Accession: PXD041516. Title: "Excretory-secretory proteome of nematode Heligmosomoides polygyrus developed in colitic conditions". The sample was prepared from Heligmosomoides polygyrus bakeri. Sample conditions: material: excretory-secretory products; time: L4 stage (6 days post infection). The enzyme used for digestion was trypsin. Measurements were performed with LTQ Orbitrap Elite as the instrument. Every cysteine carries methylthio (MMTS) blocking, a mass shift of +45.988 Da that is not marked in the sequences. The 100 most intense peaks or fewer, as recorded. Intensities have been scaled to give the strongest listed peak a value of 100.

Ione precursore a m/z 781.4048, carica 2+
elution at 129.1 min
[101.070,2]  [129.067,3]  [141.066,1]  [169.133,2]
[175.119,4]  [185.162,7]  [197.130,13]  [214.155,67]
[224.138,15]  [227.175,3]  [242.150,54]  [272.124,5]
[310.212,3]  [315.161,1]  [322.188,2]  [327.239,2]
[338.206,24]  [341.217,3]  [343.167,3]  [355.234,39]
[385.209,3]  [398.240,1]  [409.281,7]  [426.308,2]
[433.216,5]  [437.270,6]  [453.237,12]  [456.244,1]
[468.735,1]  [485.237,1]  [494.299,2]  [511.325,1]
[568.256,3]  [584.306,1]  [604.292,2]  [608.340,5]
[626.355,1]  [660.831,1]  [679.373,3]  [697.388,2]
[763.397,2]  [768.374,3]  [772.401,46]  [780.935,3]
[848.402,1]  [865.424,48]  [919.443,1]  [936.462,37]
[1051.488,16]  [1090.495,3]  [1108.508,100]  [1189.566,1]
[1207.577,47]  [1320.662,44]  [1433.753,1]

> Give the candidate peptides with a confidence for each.
QILVGDAPSLDMFR
Probability: 99%

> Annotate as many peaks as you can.
101.070 → a1
175.119 → y1
214.155 → a2
224.138 → b2-H2O
227.175 → int IL
242.150 → b2
272.124 → int VGD
322.188 → y2
327.239 → a3
338.206 → b3-NH3
355.234 → b3
385.209 → int LVGD
433.216 → y7²⁺
468.735 → y8²⁺
494.299 → b5-NH3
511.325 → b5
568.256 → y4
604.292 → y11²⁺
608.340 → b6-H2O
626.355 → b6
660.831 → y12²⁺
679.373 → b7-H2O
697.388 → b7
768.374 → y6
772.401 → precursor-H2O²⁺
848.402 → y7-NH3
865.424 → y7
919.443 → y8-NH3
936.462 → y8
1051.488 → y9
1090.495 → y10-H2O
1108.508 → y10
1189.566 → y11-H2O
1207.577 → y11
1320.662 → y12
1433.753 → y13

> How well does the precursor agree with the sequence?
The expected m/z is 781.4058, making the error -1.3 ppm.